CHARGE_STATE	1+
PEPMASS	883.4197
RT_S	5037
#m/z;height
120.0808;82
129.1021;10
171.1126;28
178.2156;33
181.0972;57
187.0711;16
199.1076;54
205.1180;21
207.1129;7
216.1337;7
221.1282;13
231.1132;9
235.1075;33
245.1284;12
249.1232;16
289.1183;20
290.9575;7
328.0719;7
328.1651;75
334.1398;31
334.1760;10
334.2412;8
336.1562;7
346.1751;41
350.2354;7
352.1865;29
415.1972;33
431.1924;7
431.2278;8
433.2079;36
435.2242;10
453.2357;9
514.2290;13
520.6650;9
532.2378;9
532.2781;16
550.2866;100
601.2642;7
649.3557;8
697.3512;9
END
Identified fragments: 205.12: y2; 352.19: y3; 453.24: y4; 550.29: y5; 697.35: y6; 187.07: b2; 334.14: b3; 431.19: b4; 532.24: b5; 334.18: y3-H2O; 435.22: y4-H2O; 532.28: y5-H2O; 514.23: b5-H2O; 328.17: int. FPT-H2O; 336.16: int. TFS; 346.18: int. FPT; 433.21: int. PTFS; 120.08: F immonium
Match: DAFPTFSV
How sure: almost certain, 99%
Mods: none | Elemental formula: C42H58N8O13 | Cleavages seen: 5 of 7 | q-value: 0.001 | Protein's organism: Homo sapiens | Order not shown by the fragments: D1-A2, S7-V8

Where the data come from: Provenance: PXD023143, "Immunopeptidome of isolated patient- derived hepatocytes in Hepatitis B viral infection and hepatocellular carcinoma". Source organism: Homo sapiens. The sample: extract: HLA-I bound peptides (immunoprecipitation). No protease step here; the peptides were measured undigested. Which instrument and fragmentation? Orbitrap Fusion Lumos and HCD.